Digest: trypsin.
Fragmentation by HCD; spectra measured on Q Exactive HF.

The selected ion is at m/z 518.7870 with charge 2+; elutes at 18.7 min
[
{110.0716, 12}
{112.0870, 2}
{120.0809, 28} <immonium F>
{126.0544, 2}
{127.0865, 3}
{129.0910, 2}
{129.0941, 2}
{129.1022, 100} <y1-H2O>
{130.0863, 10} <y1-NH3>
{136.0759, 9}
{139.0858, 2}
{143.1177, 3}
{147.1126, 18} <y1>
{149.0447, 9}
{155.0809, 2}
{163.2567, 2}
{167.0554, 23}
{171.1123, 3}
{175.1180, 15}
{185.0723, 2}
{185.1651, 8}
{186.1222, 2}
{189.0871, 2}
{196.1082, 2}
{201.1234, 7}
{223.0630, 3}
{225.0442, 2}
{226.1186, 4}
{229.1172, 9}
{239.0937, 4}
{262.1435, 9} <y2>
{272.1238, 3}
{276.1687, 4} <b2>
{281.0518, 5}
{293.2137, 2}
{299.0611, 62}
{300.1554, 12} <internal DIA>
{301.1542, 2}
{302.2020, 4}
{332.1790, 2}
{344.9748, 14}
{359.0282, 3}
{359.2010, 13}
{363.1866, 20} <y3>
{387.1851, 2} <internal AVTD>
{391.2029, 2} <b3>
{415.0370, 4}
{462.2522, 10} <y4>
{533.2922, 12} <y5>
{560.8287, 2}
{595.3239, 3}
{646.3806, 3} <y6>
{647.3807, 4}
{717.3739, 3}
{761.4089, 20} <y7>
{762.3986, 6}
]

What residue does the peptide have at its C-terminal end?
It is lysine (K).

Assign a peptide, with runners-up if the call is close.
FKDIAVTDK
Posterior probability: 99%
Lower-ranked matches: none in contention

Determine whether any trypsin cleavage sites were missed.
Yes: after K2 (1 in all).

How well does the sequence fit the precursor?
The calculated value is m/z 518.7873, and the resulting error is -0.6 ppm.

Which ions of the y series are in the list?
y1, y2, y3, y4, y5, y6 and y7.